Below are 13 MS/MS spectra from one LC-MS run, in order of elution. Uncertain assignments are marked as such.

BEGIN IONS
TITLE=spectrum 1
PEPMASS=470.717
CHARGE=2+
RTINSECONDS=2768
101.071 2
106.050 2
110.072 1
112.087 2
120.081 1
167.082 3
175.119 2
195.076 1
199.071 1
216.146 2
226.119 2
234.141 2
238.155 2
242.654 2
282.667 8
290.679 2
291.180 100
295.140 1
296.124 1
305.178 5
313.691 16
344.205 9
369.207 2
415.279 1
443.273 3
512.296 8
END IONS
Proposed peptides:
- (itraq4)-AQVS(ph)PQS 90%
Share of listed intensity explained: 14%
Observed mass: 939.419 Da
Residues the ladder does not order: S4-Q6
Fragment ions: y1+ +S = 106.050 | b1+ +(itraq4)-A = 216.146 | b2+ +Q = 344.205 | b3+ +V = 443.273 | b4-H3PO4+ = 512.296 | a3+ = 415.279 | immonium Q = 101.071

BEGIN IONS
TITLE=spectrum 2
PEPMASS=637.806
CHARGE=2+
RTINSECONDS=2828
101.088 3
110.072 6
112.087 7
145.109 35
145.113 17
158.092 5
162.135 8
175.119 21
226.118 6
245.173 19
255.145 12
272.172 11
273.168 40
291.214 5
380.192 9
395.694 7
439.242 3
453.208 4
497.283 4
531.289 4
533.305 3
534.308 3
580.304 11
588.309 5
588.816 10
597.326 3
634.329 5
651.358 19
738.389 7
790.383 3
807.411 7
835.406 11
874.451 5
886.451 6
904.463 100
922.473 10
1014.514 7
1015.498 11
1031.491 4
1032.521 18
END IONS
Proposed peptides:
- (itraq4)-QPS(ph)SPGPQPR 90%
- (itraq4)-QPSS(ph)PGPQPR 5%
Share of listed intensity explained: 67%
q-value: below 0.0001
Observed mass: 1273.597 Da
Residues the ladder does not order: P2-S3, P5-G6, P7-Q8
Fragment ions for the leading candidate: y1+ +R = 175.119 | y2+ +P = 272.172 | y4+ +PQ = 497.283 | y6+ +PG = 651.358 | y7+ +S = 738.389 | b1+ +(itraq4)-Q = 273.168 | y1-NH3+ = 158.092 | y2-NH3+ = 255.145 | y6-NH3+ = 634.329 | y8-H3PO4+ = 807.411 | y9-H3PO4+ = 904.463 | b3-H3PO4+ = 439.242 | a1+ = 245.173 | precursor-H3PO4++ = 588.816 | PQ internal = 226.118 | PGPQ internal = 380.192 | immonium R-NH3 = 112.087 | whole tag = 145.109

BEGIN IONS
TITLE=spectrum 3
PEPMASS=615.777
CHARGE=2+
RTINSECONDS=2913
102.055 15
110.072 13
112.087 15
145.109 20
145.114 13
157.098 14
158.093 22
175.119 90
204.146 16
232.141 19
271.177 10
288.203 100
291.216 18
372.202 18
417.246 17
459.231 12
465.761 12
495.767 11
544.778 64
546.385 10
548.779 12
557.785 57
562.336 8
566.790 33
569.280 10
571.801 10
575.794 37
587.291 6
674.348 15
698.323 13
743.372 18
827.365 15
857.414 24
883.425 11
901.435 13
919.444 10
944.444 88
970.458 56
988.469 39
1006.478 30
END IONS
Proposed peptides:
- (itraq4)-SGTS(ph)QEELR 80%
- (itraq4)-SGT(ph)SQEELR 15%
Observed mass: 1229.539 Da
Fragment ions for the leading candidate: y1+ +R = 175.119 | y2+ +L = 288.203 | y3+ +E = 417.246 | y5+ +QE = 674.348 | b1+ +(itraq4)-S = 232.141 | y1-NH3+ = 158.093 | y2-NH3+ = 271.177 | y6-H3PO4+ = 743.372 | y8-H3PO4+ = 901.435 | b3-H2O+ = 372.202 | b4-H3PO4+ = 459.231 | b5-H3PO4+ = 587.291 | a1+ = 204.146 | precursor-H3PO4++ = 566.790 | immonium E = 102.055 | immonium R-NH3 = 112.087 | whole tag = 145.109

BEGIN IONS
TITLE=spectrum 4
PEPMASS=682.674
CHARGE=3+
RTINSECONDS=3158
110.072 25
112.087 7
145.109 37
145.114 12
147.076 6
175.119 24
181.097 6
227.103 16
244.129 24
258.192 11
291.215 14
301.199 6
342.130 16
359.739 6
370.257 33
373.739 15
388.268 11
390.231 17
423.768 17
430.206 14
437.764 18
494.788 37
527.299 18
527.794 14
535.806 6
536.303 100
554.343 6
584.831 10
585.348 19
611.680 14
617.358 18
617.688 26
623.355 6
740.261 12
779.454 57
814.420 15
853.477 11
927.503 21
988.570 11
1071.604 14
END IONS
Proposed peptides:
- (itraq4)-LSK(itraq4)EQNT(ph)PPK(itraq4)S(ph)PQ 99%
Share of listed intensity explained: 59%
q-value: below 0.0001
Observed mass: 2045.000 Da
Residues the ladder does not order: S2-E4, T7-S11
Fragment ions: y1+ +Q = 147.076 | y2+ +P = 244.129 | b1+ +(itraq4)-L = 258.192 | b4++ +SK(itraq4)E = 373.739 | b5++ +Q = 437.764 | b6+ +N = 988.570 | b6++ = 494.788 | y2-NH3+ = 227.103 | y4-H3PO4+ = 585.348 | y6-H3PO4+ = 779.454 | y6-H3PO4++ = 390.231 | y6-H2O++ = 430.206 | b7-H3PO4+ = 1071.604 | b7-H3PO4++ = 536.303 | b8-H3PO4++ = 584.831 | PK(itraq4) internal = 370.257 | whole tag = 145.109

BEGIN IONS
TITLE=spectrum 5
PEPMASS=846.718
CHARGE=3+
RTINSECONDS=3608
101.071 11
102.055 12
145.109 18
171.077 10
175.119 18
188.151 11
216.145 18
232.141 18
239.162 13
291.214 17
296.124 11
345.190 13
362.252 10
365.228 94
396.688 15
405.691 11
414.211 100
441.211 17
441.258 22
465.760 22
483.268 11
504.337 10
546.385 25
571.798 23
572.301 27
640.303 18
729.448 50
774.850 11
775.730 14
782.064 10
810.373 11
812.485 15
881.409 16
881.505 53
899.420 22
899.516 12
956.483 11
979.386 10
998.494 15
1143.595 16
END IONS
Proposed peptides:
- (itraq4)-AES(ph)PETSAVESTQST(ph)PQK(itraq4)GR 95%
Share of listed intensity explained: 55%
Observed mass: 2537.132 Da
Residues the ladder does not order: S3-T15, P16-Q17
Fragment ions: y1+ +R = 175.119 | y2+ +G = 232.141 | y3+ +K(itraq4) = 504.337 | y5+ +PQ = 729.448 | y5++ = 365.228 | b1+ +(itraq4)-A = 216.145 | b2+ +E = 345.190 | y6-H3PO4+ = 812.485 | y7-H3PO4+ = 899.516 | b3-H3PO4+ = 414.211 | b5-H3PO4+ = 640.303 | b8-H3PO4+ = 899.420 | b8-H2O+ = 979.386 | b9-H3PO4+ = 998.494 | a1+ = 188.151 | immonium Q = 101.071 | immonium E = 102.055 | whole tag = 145.109

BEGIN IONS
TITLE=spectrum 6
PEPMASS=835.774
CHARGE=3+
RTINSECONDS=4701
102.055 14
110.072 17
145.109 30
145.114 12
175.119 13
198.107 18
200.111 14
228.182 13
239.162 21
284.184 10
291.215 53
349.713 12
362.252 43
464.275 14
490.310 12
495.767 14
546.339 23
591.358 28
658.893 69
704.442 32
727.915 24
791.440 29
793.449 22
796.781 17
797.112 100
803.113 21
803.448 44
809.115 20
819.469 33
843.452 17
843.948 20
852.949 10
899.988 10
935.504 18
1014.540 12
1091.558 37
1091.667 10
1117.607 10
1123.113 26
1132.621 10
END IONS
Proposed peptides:
- (itraq4)-RYPSSISSS(ph)PQK(itraq4)DLTQAK(itraq4) 85%
- (itraq4)-RYPSSISS(ph)SPQK(itraq4)DLTQAK(itraq4) 5%
Share of listed intensity explained: 49%
Observed mass: 2504.300 Da
Residues the ladder does not order: R1-Y2, P3-S7, S8-S9, P10-Q11
Fragment ions for the leading candidate: y1+ +K(itraq4) = 291.215 | y2+ +A = 362.252 | y3+ +Q = 490.310 | y4+ +T = 591.358 | y5+ +L = 704.442 | y6+ +D = 819.469 | y7+ +K(itraq4) = 1091.667 | y7++ = 546.339 | y9++ +PQ = 658.893 | b2+ +(itraq4)-RY = 464.275 | b7+ = 935.504 | b9-H3PO4+ = 1091.558 | precursor-H3PO4+++ = 803.113 | whole tag = 145.109 | precursor-H3PO4+++ isotope = 803.448

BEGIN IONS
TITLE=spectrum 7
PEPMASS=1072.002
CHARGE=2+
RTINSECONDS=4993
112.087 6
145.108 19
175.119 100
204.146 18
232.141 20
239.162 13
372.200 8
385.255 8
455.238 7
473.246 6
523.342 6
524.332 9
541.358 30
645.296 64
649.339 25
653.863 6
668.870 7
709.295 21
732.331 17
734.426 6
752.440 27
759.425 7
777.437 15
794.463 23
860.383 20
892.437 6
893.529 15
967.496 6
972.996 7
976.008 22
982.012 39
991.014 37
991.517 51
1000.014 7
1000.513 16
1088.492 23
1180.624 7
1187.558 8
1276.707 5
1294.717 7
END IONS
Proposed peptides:
- (itraq4)-SM(ox)GTGDSAGVEVPSS(ph)PLRR 85%
- (itraq4)-SM(ox)GTGDSAGVEVPS(ph)SPLRR 5%
Share of listed intensity explained: 62%
Observed mass: 2141.989 Da
Residues the ladder does not order: M2-D6, S7-E11, P13-S15, P16-R18
Fragment ions for the leading candidate: y1+ +R = 175.119 | y4+ +PLR = 541.358 | y7+ +PSS(ph) = 892.437 | y8+ +V = 991.517 | b1+ +(itraq4)-S = 232.141 | b6+ = 709.295 | y4-NH3+ = 524.332 | y7-H3PO4+ = 794.463 | y8-H3PO4+ = 893.529 | y13-H3PO4++ = 668.870 | b3-CH4SO+ = 372.200 | b4-CH4SO+ = 473.246 | b6-CH4SO+ = 645.296 | b7-CH4SO+ = 732.331 | b9-CH4SO+ = 860.383 | b11-CH4SO+ = 1088.492 | a1+ = 204.146 | immonium R-NH3 = 112.087 | whole tag = 145.108

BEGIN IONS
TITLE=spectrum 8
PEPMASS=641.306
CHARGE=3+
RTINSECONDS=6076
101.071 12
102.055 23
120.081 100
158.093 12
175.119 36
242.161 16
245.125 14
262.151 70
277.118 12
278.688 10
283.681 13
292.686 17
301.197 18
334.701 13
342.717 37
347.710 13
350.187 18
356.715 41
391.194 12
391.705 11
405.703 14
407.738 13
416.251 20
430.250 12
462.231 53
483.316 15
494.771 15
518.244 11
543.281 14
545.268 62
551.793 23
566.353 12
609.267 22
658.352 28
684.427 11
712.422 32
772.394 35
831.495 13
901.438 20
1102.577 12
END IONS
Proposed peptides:
- (itraq4)-RLS(ph)TQFENLM(ox)AESR 95%
Share of listed intensity explained: 76%
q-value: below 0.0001
Observed mass: 1920.896 Da
Residues the ladder does not order: R1-Q5, F6-L9
Fragment ions: y1+ +R = 175.119 | y2+ +S = 262.151 | y3+ +E = 391.194 | y4+ +A = 462.231 | y5+ +M(ox) = 609.267 | b5++ = 405.703 | y1-NH3+ = 158.093 | y2-NH3+ = 245.125 | y5-CH4SO+ = 545.268 | y6-CH4SO+ = 658.352 | y7-CH4SO+ = 772.394 | y8-CH4SO+ = 901.438 | b3-H3PO4+ = 483.316 | b3-H3PO4++ = 242.161 | b4-H3PO4++ = 292.686 | b5-H3PO4+ = 712.422 | b5-H3PO4++ = 356.715 | b6-H3PO4++ = 430.250 | b7-H3PO4++ = 494.771 | b8-H3PO4+ = 1102.577 | b8-H3PO4++ = 551.793 | FE internal = 277.118 | immonium Q = 101.071 | immonium E = 102.055 | immonium F = 120.081

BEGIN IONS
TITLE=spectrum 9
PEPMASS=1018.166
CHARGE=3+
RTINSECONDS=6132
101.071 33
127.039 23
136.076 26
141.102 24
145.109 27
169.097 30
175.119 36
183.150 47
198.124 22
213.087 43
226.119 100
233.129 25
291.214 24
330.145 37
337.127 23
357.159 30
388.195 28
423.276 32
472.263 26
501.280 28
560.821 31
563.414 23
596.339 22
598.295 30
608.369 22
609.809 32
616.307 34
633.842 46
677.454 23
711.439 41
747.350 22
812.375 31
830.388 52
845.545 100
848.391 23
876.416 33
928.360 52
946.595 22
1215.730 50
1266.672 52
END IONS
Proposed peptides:
- (itraq4)-SSS(ph)LDMTPYSTPQMSPATTPANK(itraq4)K(itraq4) 35%
- (itraq4)-SS(ph)SLDMTPYSTPQMSPATTPANK(itraq4)K(itraq4) 35%
- (itraq4)-S(ph)SSLDMTPYSTPQMSPATTPANK(itraq4)K(itraq4) 20%
Observed mass: 3051.476 Da
Fragment ions for the leading candidate: y1+ +K(itraq4) = 291.214 | y2+ +K(itraq4) = 563.414 | y3+ +N = 677.454 | y5+ +PA = 845.545 | y5++ = 423.276 | y6+ +T = 946.595 | y9+ +PAT = 1215.730 | y9++ = 608.369 | b3-H3PO4+ = 388.195 | b4-H3PO4+ = 501.280 | b5-H3PO4+ = 616.307 | b6-H3PO4+ = 747.350 | b7-H3PO4+ = 848.391 | b7-H2O+ = 928.360 | PQM internal = 357.159 | immonium Q = 101.071 | immonium Y = 136.076 | whole tag = 145.109

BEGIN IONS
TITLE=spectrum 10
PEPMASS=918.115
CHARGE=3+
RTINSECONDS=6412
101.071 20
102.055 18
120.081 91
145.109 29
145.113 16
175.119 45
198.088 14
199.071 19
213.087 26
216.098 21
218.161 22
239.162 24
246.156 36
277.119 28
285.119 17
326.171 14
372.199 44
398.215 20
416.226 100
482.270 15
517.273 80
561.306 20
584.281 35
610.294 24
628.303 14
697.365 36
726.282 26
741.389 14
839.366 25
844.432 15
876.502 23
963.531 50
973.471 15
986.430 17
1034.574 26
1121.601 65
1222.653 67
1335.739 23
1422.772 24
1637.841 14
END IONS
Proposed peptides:
- (itraq4)-TTS(ph)PDLFESQSLTSASSK(itraq4)PSSAR 70%
- (itraq4)-TT(ph)SPDLFESQSLTSASSK(itraq4)PSSAR 15%
- (itraq4)-T(ph)TSPDLFESQSLTSASSK(itraq4)PSSAR 10%
Observed mass: 2751.323 Da
Fragment ions for the leading candidate: y1+ +R = 175.119 | y5+ = 517.273 | y7+ +SK(itraq4) = 876.502 | y8+ +S = 963.531 | y8++ = 482.270 | y9+ +A = 1034.574 | y10+ +S = 1121.601 | y10++ = 561.306 | y11+ +T = 1222.653 | y12+ +L = 1335.739 | y13+ +S = 1422.772 | y15+ +SQ = 1637.841 | b1+ +(itraq4)-T = 246.156 | b5+ = 726.282 | b6+ +L = 839.366 | b7+ +F = 986.430 | b3-H3PO4+ = 416.226 | b5-H3PO4+ = 628.303 | b6-H3PO4+ = 741.389 | a1+ = 218.161 | SQ-H2O internal = 198.088 | PD internal = 213.087 | SQ internal = 216.098 | FE internal = 277.119 | PDL internal = 326.171 | immonium Q = 101.071 | immonium E = 102.055 | immonium F = 120.081 | whole tag = 145.109

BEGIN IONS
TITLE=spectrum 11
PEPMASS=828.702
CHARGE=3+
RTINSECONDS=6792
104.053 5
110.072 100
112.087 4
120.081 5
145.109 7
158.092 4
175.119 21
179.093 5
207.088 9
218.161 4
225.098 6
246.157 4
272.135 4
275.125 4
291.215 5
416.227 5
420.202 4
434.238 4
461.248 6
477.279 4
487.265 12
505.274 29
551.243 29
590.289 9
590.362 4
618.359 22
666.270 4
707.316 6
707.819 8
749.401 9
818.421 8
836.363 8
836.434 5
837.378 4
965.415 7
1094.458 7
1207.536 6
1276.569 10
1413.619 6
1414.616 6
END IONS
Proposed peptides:
- (itraq4)-TSTAIMSHHS(ph)LEEGLDMMNR 99%
Share of listed intensity explained: 92%
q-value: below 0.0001
Observed mass: 2483.084 Da
Residues the ladder does not order: S2-T3, H8-S10, E13-L15, M18-N19
Fragment ions: y1+ +R = 175.119 | y3+ +MN = 420.202 | y4+ +M = 551.243 | y5+ +D = 666.270 | y8+ +EGL = 965.415 | y9+ +E = 1094.458 | y10+ +L = 1207.536 | b1+ +(itraq4)-T = 246.157 | b3+ +ST = 434.238 | b4+ +A = 505.274 | b5+ +I = 618.359 | b6+ +M = 749.401 | b7+ +S = 836.434 | y1-NH3+ = 158.092 | y2-NH3+ = 272.135 | y11-H3PO4+ = 1276.569 | y12-H3PO4+ = 1413.619 | y12-H3PO4++ = 707.316 | b3-H2O+ = 416.227 | b4-H2O+ = 487.265 | b7-H2O+ = 818.421 | b10-H3PO4++ = 590.289 | a1+ = 218.161 | a4+ = 477.279 | a5+ = 590.362 | SH-H2O internal = 207.088 | SH internal = 225.098 | HH internal = 275.125 | immonium M = 104.053 | immonium H = 110.072 | immonium R-NH3 = 112.087 | whole tag = 145.109 | y12-H3PO4++ isotope = 707.819 | y12-H3PO4+ isotope = 1414.616

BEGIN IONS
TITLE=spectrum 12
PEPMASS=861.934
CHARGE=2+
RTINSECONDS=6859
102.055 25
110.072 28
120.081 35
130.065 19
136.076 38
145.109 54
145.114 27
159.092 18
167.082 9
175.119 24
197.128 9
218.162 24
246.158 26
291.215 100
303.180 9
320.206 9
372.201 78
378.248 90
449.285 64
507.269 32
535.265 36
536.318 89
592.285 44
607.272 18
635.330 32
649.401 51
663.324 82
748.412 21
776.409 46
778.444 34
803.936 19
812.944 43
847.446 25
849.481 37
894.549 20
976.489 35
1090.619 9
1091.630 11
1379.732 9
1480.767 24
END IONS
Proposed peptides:
- (itraq4)-TGS(ph)YGALAEISASK(itraq4) 99%
Share of listed intensity explained: 76%
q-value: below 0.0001
Observed mass: 1721.853 Da
Residues the ladder does not order: S3-Y4, G5-L7
Fragment ions: y1+ +K(itraq4) = 291.215 | y2+ +S = 378.248 | y3+ +A = 449.285 | y4+ +S = 536.318 | y5+ +I = 649.401 | y6+ +E = 778.444 | y7+ +A = 849.481 | y10+ +GAL = 1090.619 | b1+ +(itraq4)-T = 246.158 | b2+ +G = 303.180 | y13-H3PO4+ = 1379.732 | b3-H3PO4+ = 372.201 | b4-H3PO4+ = 535.265 | b5-H3PO4+ = 592.285 | b6-H3PO4+ = 663.324 | b7-H3PO4+ = 776.409 | b8-H3PO4+ = 847.446 | b9-H3PO4+ = 976.489 | a1+ = 218.162 | precursor-H3PO4++ = 812.944 | immonium E = 102.055 | immonium Y = 136.076 | whole tag = 145.109 | y10+ isotope = 1091.630

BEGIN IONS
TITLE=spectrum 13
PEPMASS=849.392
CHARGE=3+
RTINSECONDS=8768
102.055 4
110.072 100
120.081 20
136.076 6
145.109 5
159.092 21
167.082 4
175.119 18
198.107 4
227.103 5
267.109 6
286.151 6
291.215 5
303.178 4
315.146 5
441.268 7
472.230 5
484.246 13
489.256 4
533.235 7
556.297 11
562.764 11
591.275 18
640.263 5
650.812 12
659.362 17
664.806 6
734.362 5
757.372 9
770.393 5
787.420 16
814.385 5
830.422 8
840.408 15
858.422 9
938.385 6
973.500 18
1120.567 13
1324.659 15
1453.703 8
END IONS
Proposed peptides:
- (itraq4)-RAS(ph)DSNTHEGFFWQGLWQR 80%
- (itraq4)-RASDS(ph)NTHEGFFWQGLWQR 15%
Observed mass: 2545.154 Da
Fragment ions for the leading candidate: y1+ +R = 175.119 | y2+ +Q = 303.178 | y3+ +W = 489.256 | y5+ +GL = 659.362 | y6+ +Q = 787.420 | y7+ +W = 973.500 | y8+ +F = 1120.567 | y10+ +GF = 1324.659 | y11+ +E = 1453.703 | b10++ = 640.263 | y2-NH3+ = 286.151 | y3-NH3+ = 472.230 | y6-NH3+ = 770.393 | b3-H3PO4+ = 441.268 | b4-H3PO4+ = 556.297 | b6-H3PO4+ = 757.372 | b7-H3PO4+ = 858.422 | b7-H2O+ = 938.385 | b9-H3PO4++ = 562.764 | b10-H3PO4++ = 591.275 | b11-H3PO4++ = 664.806 | HE internal = 267.109 | WQ internal = 315.146 | immonium E = 102.055 | immonium H = 110.072 | immonium F = 120.081 | immonium W = 159.092 | whole tag = 145.109

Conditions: Sample source (organism): Mus musculus. The study asks how type I interferon (IFN-α) changes protein phosphorylation in the brain. Primary mouse microglia and astrocytes were treated with IFN-α for 0, 5, 15 and 30 min, and cerebella of transgenic GIFN39 mice with brain-targeted IFN-α production were compared with wild-type mice. Conditions were multiplexed with isobaric labels, and peptides were split into phospho-enriched and non-phosphorylated populations with HILIC fractionation. The digesting enzyme was trypsin. The peptides were measured on Q Exactive.